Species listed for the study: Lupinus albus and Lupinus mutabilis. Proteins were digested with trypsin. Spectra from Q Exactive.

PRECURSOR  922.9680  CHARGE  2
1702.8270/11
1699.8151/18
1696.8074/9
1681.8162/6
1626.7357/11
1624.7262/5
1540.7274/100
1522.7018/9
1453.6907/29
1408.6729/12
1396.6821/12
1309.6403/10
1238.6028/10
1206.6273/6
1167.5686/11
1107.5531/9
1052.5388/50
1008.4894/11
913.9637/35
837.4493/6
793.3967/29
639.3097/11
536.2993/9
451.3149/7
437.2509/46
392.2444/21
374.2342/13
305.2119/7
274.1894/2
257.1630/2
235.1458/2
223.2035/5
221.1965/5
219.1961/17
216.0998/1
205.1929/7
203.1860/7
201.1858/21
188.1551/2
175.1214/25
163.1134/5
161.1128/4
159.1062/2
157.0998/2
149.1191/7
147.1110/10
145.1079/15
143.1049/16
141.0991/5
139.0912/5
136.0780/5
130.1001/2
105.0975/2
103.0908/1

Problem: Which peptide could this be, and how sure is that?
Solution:
1. [iTRAQ8plex]-SGSAADSQVVSDYVR [secure]

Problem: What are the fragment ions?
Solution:
y9: 1052.5388
y3: 437.2509
prec-H2O(2+): 913.9637
b6: 793.3967
y14: 1453.6907
y1: 175.1214
b1: 392.2444
y13: 1396.6821
b12: 1408.6729
b8: 1008.4894
y5: 639.3097
y10: 1167.5686
y12: 1309.6403
y11: 1238.6028
b9: 1107.5531
b3: 536.2993
cleaved tag: 305.2119
y7: 837.4493
b10: 1206.6273
Y immonium: 136.0780
y2-NH3: 257.1630
y2: 274.1894
int SQ: 216.0998